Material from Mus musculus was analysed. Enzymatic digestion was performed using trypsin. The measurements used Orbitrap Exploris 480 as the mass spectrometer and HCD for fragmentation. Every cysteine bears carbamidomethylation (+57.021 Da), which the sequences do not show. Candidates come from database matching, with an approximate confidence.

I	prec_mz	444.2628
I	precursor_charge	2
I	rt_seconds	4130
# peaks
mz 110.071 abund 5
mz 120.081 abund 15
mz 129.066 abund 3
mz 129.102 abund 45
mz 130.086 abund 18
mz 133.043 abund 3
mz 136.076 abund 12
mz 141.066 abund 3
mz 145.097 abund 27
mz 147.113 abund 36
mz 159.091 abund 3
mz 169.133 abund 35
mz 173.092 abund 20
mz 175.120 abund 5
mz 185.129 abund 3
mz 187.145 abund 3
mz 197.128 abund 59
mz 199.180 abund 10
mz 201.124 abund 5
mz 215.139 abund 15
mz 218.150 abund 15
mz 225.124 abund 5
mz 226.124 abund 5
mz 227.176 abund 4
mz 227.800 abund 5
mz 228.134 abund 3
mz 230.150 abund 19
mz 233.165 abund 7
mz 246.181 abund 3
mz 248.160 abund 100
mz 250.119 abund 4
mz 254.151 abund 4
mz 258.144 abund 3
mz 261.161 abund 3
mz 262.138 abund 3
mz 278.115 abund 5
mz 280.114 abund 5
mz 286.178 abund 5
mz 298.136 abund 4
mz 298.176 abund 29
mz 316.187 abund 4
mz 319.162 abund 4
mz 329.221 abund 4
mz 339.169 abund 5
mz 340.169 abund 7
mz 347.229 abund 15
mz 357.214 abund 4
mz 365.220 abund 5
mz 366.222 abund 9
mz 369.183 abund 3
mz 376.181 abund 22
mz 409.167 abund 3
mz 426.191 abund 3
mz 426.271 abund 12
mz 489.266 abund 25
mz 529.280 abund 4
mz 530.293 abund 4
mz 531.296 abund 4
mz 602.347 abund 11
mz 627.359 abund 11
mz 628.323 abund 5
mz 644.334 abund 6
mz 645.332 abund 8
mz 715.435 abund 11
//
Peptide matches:
  TALILGGDK: 0.99
PTMs: none; Chemical formula: C39H70N10O13; Matched intensity: 31%; Protein match: ATP-dependent RNA helicase DDX54 (Ddx54, Q8K4L0); Species: Mus musculus; Observed mass: 886.511 Da; Residues the ladder does not order: T1-A2
Matched peaks:
* 147.113 = y1 +K
* 262.138 = y2 +D
* 319.162 = y3 +G
* 376.181 = y4 +G
* 489.266 = y5 +L
* 602.347 = y6 +I
* 715.435 = y7 +L
* 173.092 = b2 +TA
* 286.178 = b3 +L
* 129.102 = y1-18
* 130.086 = y1-17
* 145.097 = a2
* 228.134 = internal LGG